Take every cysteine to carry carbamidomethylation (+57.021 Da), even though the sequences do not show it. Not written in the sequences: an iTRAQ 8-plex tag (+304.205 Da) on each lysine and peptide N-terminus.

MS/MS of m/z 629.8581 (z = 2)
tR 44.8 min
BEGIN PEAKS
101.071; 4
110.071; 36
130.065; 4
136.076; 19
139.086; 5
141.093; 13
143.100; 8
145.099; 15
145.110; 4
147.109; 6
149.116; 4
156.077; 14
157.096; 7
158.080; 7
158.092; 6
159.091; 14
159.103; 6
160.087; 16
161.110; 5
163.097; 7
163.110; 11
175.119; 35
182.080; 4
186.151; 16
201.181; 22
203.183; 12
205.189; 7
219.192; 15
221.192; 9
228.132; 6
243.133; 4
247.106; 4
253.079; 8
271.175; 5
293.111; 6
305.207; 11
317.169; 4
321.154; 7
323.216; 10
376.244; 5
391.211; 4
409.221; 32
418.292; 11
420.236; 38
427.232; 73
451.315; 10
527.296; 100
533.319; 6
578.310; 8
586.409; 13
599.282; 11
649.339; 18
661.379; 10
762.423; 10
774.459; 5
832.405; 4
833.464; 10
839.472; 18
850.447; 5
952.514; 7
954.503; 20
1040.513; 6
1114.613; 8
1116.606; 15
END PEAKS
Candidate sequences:
#1 DLQLFYR (0.95)
Error: -0.6 ppm
Explained intensity: 18%
Organism: Penaeus vannamei
Measured neutral mass: 1257.702 Da
Assigned peaks:
  175.119 y1
  839.472 y6
  420.236 b1
  533.319 b2
  661.379 b3
  774.459 b4
  158.092 y1-NH3
  321.154 y2-NH3
  101.071 Q immonium
  136.076 Y immonium

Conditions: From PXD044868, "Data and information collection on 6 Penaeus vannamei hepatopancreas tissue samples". The sample was sourced from Penaeus vannamei. Experimental condition: material: hepatopancreas; treatment: white spot syndrome virus infection; time: 12 h post infection. Proteolysis: trypsin. Spectra from Q Exactive HF.